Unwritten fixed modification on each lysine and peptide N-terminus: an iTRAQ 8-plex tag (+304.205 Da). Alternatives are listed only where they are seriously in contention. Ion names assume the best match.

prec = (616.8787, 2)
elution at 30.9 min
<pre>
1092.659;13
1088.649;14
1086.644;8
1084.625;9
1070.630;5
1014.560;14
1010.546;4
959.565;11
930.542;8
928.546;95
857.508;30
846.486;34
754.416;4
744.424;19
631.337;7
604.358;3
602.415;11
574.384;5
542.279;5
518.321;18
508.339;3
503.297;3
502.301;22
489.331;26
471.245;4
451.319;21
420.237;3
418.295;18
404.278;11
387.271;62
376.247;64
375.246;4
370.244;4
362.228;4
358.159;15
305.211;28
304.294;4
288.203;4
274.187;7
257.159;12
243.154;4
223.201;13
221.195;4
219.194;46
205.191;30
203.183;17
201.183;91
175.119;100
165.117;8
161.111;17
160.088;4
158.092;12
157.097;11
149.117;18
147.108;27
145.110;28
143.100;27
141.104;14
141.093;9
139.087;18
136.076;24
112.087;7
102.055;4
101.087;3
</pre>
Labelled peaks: y1 +R (175.119) | y2 +V (274.187) | y3 +L (387.271) | y4 +D (502.301) | y5 +E (631.337) | y6 +L (744.424) | y7 +I (857.508) | b1 +A (376.247) | b2 +I (489.331) | b3 +L (602.415) | b5 +ED (846.486) | b6 +L (959.565) | y1-NH3 (158.092) | y2-NH3 (257.159) | y3-NH3 (370.244) | internal LED (358.159) | internal ILED (471.245) | immonium E (102.055) | immonium R-NH3 (112.087) | cleaved tag (305.211)
Likeliest peptide: AILEDLVR (near certain)
Molecular formula: C48[13C]7H97N14[15N]O16
Theoretical neutral mass: 1231.7443 Da
Error: -1.2 ppm
Protein match: Long-chain-fatty-acid--CoA ligase (A0A3Q1G7D1)
Location: 657-664
Species: Acanthochromis polyacanthus
Observed mass: 1231.743 Da

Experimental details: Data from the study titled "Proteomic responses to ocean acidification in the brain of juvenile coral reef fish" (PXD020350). Species: Acanthochromis polyacanthus. The sample: material: whole brain; time: juvenile, 5 weeks old; extract: protein, tryptic peptides, SCX fractionated; mixed channels: control and elevated CO2 (short-term, long-term, inter-generational) for sensitive and tolerant parental phenotypes. Digestion protease: trypsin. These spectra were measured on Q Exactive HF.